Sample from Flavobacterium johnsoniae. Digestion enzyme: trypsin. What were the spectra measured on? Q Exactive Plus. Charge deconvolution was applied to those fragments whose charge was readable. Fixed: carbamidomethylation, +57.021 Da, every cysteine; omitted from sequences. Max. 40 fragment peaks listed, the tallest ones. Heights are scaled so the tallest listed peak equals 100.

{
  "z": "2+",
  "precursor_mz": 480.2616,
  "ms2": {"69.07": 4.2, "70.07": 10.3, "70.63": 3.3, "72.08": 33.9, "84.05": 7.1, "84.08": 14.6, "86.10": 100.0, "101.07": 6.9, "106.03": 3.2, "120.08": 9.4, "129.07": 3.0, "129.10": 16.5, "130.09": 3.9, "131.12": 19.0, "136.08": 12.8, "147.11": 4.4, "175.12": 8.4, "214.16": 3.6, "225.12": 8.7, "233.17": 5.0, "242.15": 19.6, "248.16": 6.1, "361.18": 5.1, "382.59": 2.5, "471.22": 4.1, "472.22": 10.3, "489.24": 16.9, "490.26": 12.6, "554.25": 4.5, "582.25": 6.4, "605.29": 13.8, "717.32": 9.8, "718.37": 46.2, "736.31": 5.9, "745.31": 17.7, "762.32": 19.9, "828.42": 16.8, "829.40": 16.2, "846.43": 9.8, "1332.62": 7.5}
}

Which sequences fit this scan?
IQIDNQTK
Probability: 0.99
Lower-ranked matches: none found

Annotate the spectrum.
[(84.05, "immonium Q-17"), (84.08, "immonium K-17"), (86.10, "immonium L/I"), (101.07, "immonium Q"), (129.10, "y1-18"), (130.09, "y1-17"), (147.11, "y1"), (214.16, "a2"), (225.12, "b2-17"), (242.15, "b2"), (248.16, "y2"), (471.22, "int. QIDN"), (490.26, "y4"), (605.29, "y5"), (718.37, "y6"), (828.42, "y7-18"), (829.40, "y7-17"), (846.43, "y7")]